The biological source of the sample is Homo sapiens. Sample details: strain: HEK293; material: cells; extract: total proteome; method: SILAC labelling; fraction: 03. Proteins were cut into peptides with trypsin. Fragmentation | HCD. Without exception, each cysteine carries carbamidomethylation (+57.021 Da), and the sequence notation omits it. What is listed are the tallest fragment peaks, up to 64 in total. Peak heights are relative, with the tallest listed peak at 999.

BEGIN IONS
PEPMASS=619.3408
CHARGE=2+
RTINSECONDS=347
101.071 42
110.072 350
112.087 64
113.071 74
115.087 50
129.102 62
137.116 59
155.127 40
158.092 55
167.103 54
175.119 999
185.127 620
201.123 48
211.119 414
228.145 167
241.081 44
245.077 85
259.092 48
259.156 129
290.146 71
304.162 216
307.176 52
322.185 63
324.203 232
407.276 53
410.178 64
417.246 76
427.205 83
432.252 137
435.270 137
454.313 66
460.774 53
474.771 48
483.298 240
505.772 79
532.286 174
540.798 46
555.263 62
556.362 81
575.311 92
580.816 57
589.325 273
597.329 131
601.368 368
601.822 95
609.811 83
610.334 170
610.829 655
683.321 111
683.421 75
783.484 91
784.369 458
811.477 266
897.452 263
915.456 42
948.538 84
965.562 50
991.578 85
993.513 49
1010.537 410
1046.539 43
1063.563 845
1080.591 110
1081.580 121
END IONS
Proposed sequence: ARLITQQHDR [99%]
Monoisotopic mass: 1236.6687 Da
Mass error: -1.3 ppm
Observed mass: 1236.667 Da
Fragment ions:
- y1 +R, 175.119
- y2 +D, 290.146
- y3 +H, 427.205
- y4 +Q, 555.263
- y5 +Q, 683.321
- y6 +T, 784.369
- y7 +I, 897.452
- y8 +L, 1010.537
- y8++, 505.772
- b2 +AR, 228.145
- b4 +LI, 454.313
- b6 +TQ, 683.421
- b7 +Q, 811.477
- b8 +H, 948.538
- b8++, 474.771
- b9 +D, 1063.563
- b9++, 532.286
- y1-NH3, 158.092
- y3-NH3, 410.178
- y8-NH3, 993.513
- y9-NH3++, 575.311
- b2-NH3, 211.119
- b3-NH3, 324.203
- b9-NH3, 1046.539
- a7, 783.484
- p-H2O++, 610.334
- p-NH3++, 610.829
- imm(Q), 101.071
- imm(H), 110.072
- imm(R-NH3), 112.087